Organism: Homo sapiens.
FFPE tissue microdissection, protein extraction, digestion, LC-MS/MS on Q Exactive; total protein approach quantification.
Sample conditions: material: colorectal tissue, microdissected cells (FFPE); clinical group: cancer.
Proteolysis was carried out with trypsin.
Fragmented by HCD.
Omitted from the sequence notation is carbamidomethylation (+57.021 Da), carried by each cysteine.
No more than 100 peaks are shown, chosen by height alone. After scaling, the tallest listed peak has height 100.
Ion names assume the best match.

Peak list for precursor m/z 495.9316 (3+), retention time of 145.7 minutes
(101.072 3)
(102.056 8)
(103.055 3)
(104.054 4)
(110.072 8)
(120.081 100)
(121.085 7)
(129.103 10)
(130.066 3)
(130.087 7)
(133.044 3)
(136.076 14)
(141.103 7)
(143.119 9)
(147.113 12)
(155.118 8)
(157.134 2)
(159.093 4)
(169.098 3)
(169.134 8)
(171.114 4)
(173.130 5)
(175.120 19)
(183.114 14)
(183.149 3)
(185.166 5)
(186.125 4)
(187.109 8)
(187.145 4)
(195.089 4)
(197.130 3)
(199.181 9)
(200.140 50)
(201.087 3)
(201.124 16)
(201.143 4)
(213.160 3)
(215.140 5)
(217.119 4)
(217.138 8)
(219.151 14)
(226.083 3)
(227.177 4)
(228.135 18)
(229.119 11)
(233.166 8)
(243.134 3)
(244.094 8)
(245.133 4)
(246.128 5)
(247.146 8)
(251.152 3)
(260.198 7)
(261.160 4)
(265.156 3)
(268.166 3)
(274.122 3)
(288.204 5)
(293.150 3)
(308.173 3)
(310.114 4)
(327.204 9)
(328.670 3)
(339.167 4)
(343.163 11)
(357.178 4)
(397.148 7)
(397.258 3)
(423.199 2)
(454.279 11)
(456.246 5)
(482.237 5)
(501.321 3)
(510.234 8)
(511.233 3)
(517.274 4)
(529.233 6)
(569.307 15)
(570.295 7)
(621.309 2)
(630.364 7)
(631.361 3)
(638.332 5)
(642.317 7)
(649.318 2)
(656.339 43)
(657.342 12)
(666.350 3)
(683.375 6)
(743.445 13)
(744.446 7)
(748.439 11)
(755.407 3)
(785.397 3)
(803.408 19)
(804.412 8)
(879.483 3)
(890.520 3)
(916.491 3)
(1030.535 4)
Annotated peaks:
147.11	y(1) +K
260.20	y(2) +I
397.26	y(3) +H
454.28	y(4) +G
569.31	y(5) +N[+0.9840]
656.34	y(6) +S
328.67	y(6)^2+
803.41	y(7) +F
916.49	y(8) +L
1030.54	y(9) +N
228.14	b(2) +NL
327.20	b(3) +V
456.25	b(4) +E
570.30	b(5) +N
683.38	b(6) +L
129.10	y(1)-H2O
130.09	y(1)-NH3
638.33	y(6)-H2O
785.40	y(7)-H2O
621.31	y(11)-NH3^2+
666.35	b(6)-NH3
200.14	a(2)
185.17	internal LV-CO
195.09	internal GH
201.12	internal VE-CO
213.16	internal LV
226.08	internal EN-H2O
229.12	internal VE
233.17	internal LF-CO
244.09	internal EN
251.15	internal HI
261.16	internal LF
308.17	internal GHI
310.11	internal N[+0.9840]GH
339.17	internal ENL-H2O
343.16	internal VEN
357.18	internal ENL
397.15	internal SN[+0.9840]GH
423.20	internal N[+0.9840]GHI
102.06	immonium E
110.07	immonium H
120.08	immonium F
121.09	immonium F 13C
201.14	a(2) 13C
657.34	y(6) 13C
804.41	y(7) 13C
Best match: NLVENLFSN[+0.9840]GHIK
Posterior probability: 99%
Monoisotopic mass: 1484.7623 Da
Error: +7.1 ppm
Intensity explained: 62%
Bonds covered: 11 of 12
Taxon: Homo sapiens
Order not fixed by the main ion series: N1-L2